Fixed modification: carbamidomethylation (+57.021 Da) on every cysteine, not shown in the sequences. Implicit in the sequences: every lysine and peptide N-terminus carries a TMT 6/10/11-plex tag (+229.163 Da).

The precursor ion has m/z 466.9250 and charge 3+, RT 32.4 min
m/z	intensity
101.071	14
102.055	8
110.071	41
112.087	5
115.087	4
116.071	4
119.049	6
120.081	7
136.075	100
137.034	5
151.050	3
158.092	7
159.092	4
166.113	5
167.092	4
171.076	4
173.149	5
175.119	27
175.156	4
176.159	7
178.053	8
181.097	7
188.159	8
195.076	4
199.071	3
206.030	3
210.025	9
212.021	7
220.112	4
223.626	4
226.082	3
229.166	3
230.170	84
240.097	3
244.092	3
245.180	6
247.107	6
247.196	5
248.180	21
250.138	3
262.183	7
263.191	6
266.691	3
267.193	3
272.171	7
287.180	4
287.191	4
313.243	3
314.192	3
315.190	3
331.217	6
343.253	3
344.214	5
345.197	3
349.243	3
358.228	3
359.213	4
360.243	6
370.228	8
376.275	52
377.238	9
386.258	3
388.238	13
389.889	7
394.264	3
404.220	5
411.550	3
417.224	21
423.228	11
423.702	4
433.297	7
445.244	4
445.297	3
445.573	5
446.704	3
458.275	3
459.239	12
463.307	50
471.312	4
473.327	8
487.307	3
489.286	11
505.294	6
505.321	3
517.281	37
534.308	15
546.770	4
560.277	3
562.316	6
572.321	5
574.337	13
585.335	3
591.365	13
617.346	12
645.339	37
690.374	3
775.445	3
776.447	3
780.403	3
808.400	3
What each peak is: [(136.08, "immonium Y"), (230.17, "whole tag"), (376.28, "y1"), (463.31, "y2"), (645.34, "b4"), (517.28, "b3"), (101.07, "immonium Q"), (574.34, "y3-NH3"), (591.37, "y3"), (388.24, "b2"), (617.35, "a4"), (489.29, "a3"), (102.06, "immonium E"), (370.23, "b2-H2O"), (360.24, "a2"), (287.19, "b1"), (287.18, "y3-H2O++"), (445.30, "y2-H2O"), (780.40, "a5"), (808.40, "b5")]
Candidate: GTEQYQSK
Probability correct: 99%
Mods: only the fixed ones
Elemental formula: C55[13C]8H101N13[15N]2O20
Calculated monoisotopic mass: 1397.7556 Da
Share of listed intensity explained: 50%
Backbone bonds with an ion: 7 of 7
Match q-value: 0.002
Organism: Mus musculus
Observed mass: 1397.753 Da
Residues the ladder does not order: none

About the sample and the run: Sample from Mus musculus. Experimental condition: material: CD4+ T cell blasts; extract: streptavidin affinity purification; mixed: p110δ-AviTag vs control pull-down, unstimulated vs TCR-stimulated. The proteins had been digested by trypsin. Measured on Q Exactive Plus (HCD).